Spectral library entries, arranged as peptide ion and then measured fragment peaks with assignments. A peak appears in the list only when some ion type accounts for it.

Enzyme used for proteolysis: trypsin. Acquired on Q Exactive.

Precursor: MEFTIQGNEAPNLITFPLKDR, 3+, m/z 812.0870
Mz = 175.12 | int = 740 | label = y1; Mz = 187.14 | int = 350 | label = internal TI-CO; Mz = 212.10 | int = 431 | label = internal PN; Mz = 215.14 | int = 245 | label = internal TI; Mz = 221.13 | int = 205 | label = internal FT-CO; Mz = 233.10 | int = 834 | label = a2; Mz = 244.09 | int = 188 | label = internal NE; Mz = 249.12 | int = 568 | label = internal FT
Mz = 261.09 | int = 1880 | label = b2; Mz = 283.11 | int = 234 | label = internal GNE-H2O; Mz = 301.11 | int = 294 | label = internal GNE; Mz = 325.19 | int = 508 | label = internal PNL; Mz = 408.16 | int = 413 | label = b3; Mz = 491.20 | int = 821 | label = b4-H2O; Mz = 509.21 | int = 489 | label = b4; Mz = 604.28 | int = 279 | label = b5-H2O
Mz = 628.38 | int = 2318 | label = y5; Mz = 775.45 | int = 1057 | label = y6; Mz = 876.49 | int = 3423 | label = y7; Mz = 906.99 | int = 211 | label = y16²⁺; Mz = 989.58 | int = 2405 | label = y8; Mz = 1102.67 | int = 724 | label = y9; Mz = 1216.70 | int = 788 | label = y10; Mz = 1296.73 | int = 267 | label = y11-NH3
Mz = 1313.76 | int = 9999 | label = y11; Mz = 1384.80 | int = 1097 | label = y12; Mz = 1684.91 | int = 652 | label = y15; Mz = 1795.94 | int = 579 | label = y16-NH3
Est. probability: 0.99